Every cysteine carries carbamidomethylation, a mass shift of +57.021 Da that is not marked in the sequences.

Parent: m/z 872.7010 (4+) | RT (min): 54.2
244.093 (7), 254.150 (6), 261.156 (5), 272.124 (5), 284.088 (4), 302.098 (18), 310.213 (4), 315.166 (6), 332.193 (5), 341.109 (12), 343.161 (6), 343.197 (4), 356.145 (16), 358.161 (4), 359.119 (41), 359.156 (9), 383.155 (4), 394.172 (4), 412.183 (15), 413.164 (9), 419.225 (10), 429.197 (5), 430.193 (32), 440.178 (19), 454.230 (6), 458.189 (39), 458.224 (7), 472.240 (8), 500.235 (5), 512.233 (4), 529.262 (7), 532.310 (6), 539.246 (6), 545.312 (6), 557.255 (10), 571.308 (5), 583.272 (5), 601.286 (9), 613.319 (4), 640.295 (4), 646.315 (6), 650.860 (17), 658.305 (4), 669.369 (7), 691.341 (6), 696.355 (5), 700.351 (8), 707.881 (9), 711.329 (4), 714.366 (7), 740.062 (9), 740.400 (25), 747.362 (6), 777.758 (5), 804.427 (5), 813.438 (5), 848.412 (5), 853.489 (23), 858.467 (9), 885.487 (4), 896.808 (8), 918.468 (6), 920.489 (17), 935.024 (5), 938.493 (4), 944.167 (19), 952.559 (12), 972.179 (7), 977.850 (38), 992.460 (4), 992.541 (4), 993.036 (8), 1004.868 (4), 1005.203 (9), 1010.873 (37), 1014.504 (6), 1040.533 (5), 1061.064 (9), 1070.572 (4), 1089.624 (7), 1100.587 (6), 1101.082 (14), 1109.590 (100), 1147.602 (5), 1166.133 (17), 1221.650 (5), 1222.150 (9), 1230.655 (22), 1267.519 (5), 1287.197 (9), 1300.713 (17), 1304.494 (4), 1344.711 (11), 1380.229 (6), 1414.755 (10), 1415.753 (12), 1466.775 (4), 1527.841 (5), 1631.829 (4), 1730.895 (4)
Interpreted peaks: y3 +GGK at 261.156, y4 +A at 332.193, y5 +S at 419.225, y6 +L at 532.310, y7 +H at 669.369, y8 +A at 740.400, y9 +I at 853.489, y10 +V at 952.559, y11 +H at 1089.624, y11^2 at 545.312, y13 +PN at 1300.713, y13^2 at 650.860, y14 +N at 1414.755, y14^2 at 707.881, y15 +I at 1527.841, y17^2 +EI at 885.487, y18^2 +V at 935.024, y19^2 +D at 992.541, y20^2 +H at 1061.064, y21^2 +P at 1109.590, y21^3 at 740.062, y22^2 +L at 1166.133, y22^3 at 777.758, y23^2 +E at 1230.655, y24^2 +I at 1287.197, y24^3 at 858.467, y25^2 +D at 1344.711, y25^3 at 896.808, y26^2 +A at 1380.229, y26^3 at 920.489, y27^2 +A at 1415.753, y27^3 at 944.167, y28^3 +T at 977.850, y29^3 +V at 1010.873, b3 +DGE at 302.098, b4 +G at 359.119, b5 +V at 458.189, b6 +V at 557.255, b7 +T at 658.305, y4-NH3 at 315.166, y21-H2O^2 at 1100.587, y21-NH3^2 at 1101.082, y23-H2O^2 at 1221.650, y23-NH3^2 at 1222.150, b3-H2O at 284.088, b4-H2O at 341.109, b5-H2O at 440.178, b6-H2O at 539.246, b7-H2O at 640.295, b8-H2O at 711.329, a5 at 430.193, a6 at 529.262, int(GEG) at 244.093, int(GEGV) at 343.161, int(VTAA) at 343.197, int(DIE) at 358.161, int(TAAD) at 359.156, int(ADIE) at 429.197, int(PHDVEI) at 691.341, y19^2 M+1 at 993.036
Putative peptide: DGEGVVTAADIELPHDVEIINPNHVIAHLSAGGK
Assignment confidence: 0.99
Elemental formula: C152H243N43O51 | Theoretical neutral mass: 3486.7743 Da | Precursor mass error: +0.2 ppm | Taxon: Cupriavidus necator | Stretches of unproven order: D1-E3, E18-I19, P22-N23, G32-K34

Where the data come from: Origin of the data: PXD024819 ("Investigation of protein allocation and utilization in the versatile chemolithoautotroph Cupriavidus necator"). The sample was obtained from Cupriavidus necator H16. Recorded for this sample: strain: H16 (DSM 428); genome: GCA_000009285.2; material: whole cells; setting: chemostat steady state; medium: minimal medium, ammonium limitation (fructose carbon source); dilution rate: 0.25 per hour. The proteins were cleaved with trypsin. Instrument: Q Exactive HF; fragmentation: HCD.